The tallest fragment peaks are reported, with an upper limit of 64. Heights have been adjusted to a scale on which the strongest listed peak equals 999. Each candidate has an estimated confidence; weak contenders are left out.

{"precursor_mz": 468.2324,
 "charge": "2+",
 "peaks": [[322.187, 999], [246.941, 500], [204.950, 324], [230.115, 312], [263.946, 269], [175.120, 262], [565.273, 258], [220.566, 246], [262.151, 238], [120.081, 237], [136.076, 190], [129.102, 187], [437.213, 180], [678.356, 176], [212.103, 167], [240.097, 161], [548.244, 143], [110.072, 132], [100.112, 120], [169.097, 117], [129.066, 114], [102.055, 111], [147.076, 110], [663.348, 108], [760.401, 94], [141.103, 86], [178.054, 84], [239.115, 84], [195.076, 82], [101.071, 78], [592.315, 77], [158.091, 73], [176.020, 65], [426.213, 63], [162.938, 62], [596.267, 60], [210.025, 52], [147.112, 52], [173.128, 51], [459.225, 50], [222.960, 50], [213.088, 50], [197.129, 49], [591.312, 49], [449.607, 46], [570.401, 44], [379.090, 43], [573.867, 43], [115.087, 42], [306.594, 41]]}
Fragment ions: {"y2": 322.19, "a2": 230.12, "y1": 175.12, "y4": 565.27, "immonium F": 120.08, "y3": 437.21, "y5": 678.36, "b2-18": 240.10, "y4-17": 548.24, "immonium E": 102.06, "a1": 101.07, "y1-17": 158.09, "b5-18": 596.27, "prec-18^2+": 459.23}
Rank 1: QELQDFR
Conf.: near certain
Modified residues: none
Elemental formula: C40H62N12O14
Precursor error: -0.6 ppm
Intensity explained: 43%

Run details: Proteolytic enzyme: trypsin. MS used: Orbitrap Fusion. The peak lists were processed by MaxQuant, which moves fragments of known charge to their 1+ m/z.